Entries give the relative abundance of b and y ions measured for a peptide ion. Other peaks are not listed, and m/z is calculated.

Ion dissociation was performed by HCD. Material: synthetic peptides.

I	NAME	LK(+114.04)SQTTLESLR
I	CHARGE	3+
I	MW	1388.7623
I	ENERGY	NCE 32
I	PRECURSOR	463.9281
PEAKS
175.119 [0.170] y1
288.203 [0.050] y2
309.184 [0.030] y5(2+)
336.687 [0.010] b5(2+)
356.229 [0.080] b2
375.235 [0.410] y3
443.261 [0.050] b3
504.278 [1.000] y4
571.320 [0.070] b4
617.362 [0.780] y5
672.367 [0.050] b5
718.409 [0.230] y6
773.415 [0.070] b6
819.457 [0.050] y7
$$$$

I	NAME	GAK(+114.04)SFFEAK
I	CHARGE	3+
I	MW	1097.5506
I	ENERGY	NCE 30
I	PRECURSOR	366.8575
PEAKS
129.066 [0.340] b2
147.113 [0.470] y1
186.106 [0.030] b3(2+)
218.150 [1.000] y2
229.622 [0.010] b4(2+)
247.634 [0.060] y4(2+)
347.193 [0.330] y3
371.204 [0.170] b3
458.236 [0.120] b4
494.261 [0.870] y4
605.304 [0.050] b5
641.329 [0.220] y5
728.361 [0.290] y6
$$$$

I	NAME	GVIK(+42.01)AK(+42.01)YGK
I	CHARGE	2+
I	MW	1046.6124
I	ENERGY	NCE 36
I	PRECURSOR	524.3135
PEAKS
147.113 [0.100] y1
157.097 [0.240] b2
204.134 [0.290] y2
270.181 [0.080] b3
341.218 [0.020] b6(2+)
367.198 [0.680] y3
389.727 [0.140] y6(2+)
440.287 [0.020] b4
446.269 [0.160] y7(2+)
511.324 [0.020] b5
537.303 [0.440] y4
608.340 [1.000] y5
778.446 [0.770] y6
891.530 [0.290] y7
$$$$

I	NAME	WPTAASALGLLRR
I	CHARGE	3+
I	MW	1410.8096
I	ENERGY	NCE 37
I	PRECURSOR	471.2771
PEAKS
175.119 [0.360] y1
284.139 [0.030] b2
307.708 [0.040] y5(2+)
331.220 [0.020] y2
364.250 [0.040] y6(2+)
385.187 [0.020] b3
399.769 [0.070] y7(2+)
443.285 [0.190] y8(2+)
444.304 [0.040] y3
478.804 [0.330] y9(2+)
514.322 [0.710] y10(2+)
557.388 [0.010] y4
564.846 [0.750] y11(2+)
613.372 [1.000] y12(2+)
727.494 [0.050] y6
798.531 [0.040] y7
885.563 [0.060] y8
956.600 [0.050] y9
1027.637 [0.040] y10
1128.685 [0.020] y11
$$$$